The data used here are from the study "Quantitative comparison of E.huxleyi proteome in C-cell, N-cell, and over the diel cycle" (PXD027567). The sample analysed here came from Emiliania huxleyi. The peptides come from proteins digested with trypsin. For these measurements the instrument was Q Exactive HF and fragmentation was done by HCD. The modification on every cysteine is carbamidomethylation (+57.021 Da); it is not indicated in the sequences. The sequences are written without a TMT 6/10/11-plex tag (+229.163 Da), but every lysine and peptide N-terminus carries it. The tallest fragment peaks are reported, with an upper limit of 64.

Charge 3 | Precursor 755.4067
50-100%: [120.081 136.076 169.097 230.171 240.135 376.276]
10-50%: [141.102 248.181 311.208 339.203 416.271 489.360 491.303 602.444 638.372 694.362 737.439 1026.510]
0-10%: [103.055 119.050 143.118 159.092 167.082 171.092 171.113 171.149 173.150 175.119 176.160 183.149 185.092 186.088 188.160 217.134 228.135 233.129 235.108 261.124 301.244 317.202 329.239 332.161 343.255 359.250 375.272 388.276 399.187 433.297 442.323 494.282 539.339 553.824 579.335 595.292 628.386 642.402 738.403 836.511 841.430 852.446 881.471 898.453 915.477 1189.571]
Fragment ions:
y(1) +K	376.276
y(2) +D	491.303
y(3) +F	638.372
y(4) +V	737.439
y(5) +V	836.511
b(1) +S	317.202
b(2) +V	416.271
b(3) +Y	579.335
b(4) +D	694.362
b(5) +F	841.430
b(6) +G	898.453
b(7) +Q	1026.510
b(8) +Y	1189.571
y(1)-NH3	359.250
a(2)	388.276
internal PA-CO	141.102
internal AV-CO	143.118
internal PA	169.097
internal AV	171.113
internal GQ	186.088
internal YP-CO	233.129
internal PAA	240.135
internal YP	261.124
internal YPA	332.161
internal PAAV	339.203
F immonium	120.081
Y immonium	136.076
cleaved tag	230.171
Best hit: SVYDFGQYPAAVVFDK
Match probability: 99%
PTMs: only the fixed ones | Formula: C102[13C]8H160N20[15N]2O29 | Calculated monoisotopic mass: 2263.1931 Da | Explained intensity: 77% | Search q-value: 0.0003 | Taxon: Emiliania huxleyi | Order not fixed by the main ion series: P9-A11